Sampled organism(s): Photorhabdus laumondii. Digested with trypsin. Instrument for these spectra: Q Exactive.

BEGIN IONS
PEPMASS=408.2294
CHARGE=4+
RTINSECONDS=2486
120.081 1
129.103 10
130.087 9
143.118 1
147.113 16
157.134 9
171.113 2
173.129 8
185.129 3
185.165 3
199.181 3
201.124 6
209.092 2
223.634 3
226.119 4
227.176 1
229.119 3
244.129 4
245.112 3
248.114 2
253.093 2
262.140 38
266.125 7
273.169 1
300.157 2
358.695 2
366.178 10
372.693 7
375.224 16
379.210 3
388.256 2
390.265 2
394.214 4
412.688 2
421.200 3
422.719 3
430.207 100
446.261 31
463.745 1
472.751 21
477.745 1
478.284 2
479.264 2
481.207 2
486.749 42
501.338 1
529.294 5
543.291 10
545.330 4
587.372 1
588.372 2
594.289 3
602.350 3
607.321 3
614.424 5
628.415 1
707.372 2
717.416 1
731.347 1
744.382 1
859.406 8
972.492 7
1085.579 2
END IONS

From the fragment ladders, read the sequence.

The 4+ precursor ion, m/z 408.2294, has neutral mass 1628.888 Da.

The y series goes from the C-terminus, and its starting value is water plus a proton (19.018):
y1 147.113: +128.095 = K
y2 262.140: +115.027 = D
y3 375.224: +113.084 = L/I
y4 446.261: +71.037 = A
y5 545.330: +99.069 = V
Subtracting the last y ion from MH+: 1084.57 = an unassigned stretch

b ladder (N-terminus first), start = proton (1.007):
b ion 266.125: +265.118 = perhaps H + Q (order unknown)
b ion 379.210: +113.085 = L/I
b ion 607.321: +228.111 = perhaps D + L/I, or E + V, or M + P (order unknown)
b ion 744.382: +137.061 = H
b ion 859.406: +115.024 = D
b ion 972.492: +113.086 = L/I
b ion 1085.579: +113.087 = L/I

Sequence with mass gaps: {265.118}L{228.111}HDLLVALDK. L is written for L/I.

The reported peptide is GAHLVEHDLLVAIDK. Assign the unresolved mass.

265.118 = GAH (calculated 265.117)
228.111 = VE (calculated 228.111)
The whole peptide comes to 1628.889 Da, against 1628.888 measured.

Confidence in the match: confident
Marked peaks: 147.113 (y1) | 262.140 (y2) | 375.224 (y3) | 446.261 (y4) | 223.634 (y4^2) | 545.330 (y5) | 273.169 (y5^2) | 266.125 (b3) | 379.210 (b4) | 607.321 (b6) | 744.382 (b7) | 372.693 (b7^2) | 859.406 (b8) | 430.207 (b8^2) | 972.492 (b9) | 486.749 (b9^2) | 1085.579 (b10) | 543.291 (b10^2) | 129.103 (y1-H2O) | 130.087 (y1-NH3) | 244.129 (y2-H2O) | 245.112 (y2-NH3) | 248.114 (b3-H2O) | 421.200 (b8-H2O^2) | 477.745 (b9-H2O^2) | 143.118 (internal VA-CO) | 157.134 (internal AI-CO) | 171.113 (internal VA) | 185.129 (internal AI) | 199.181 (internal LL-CO) | 201.124 (internal VE-CO) | 227.176 (internal LL) | 229.119 (internal VE) | 253.093 (internal HD) | 300.157 (internal AID) | 366.178 (internal VEH) | 479.264 (internal HLVE) | 481.207 (internal VEHD)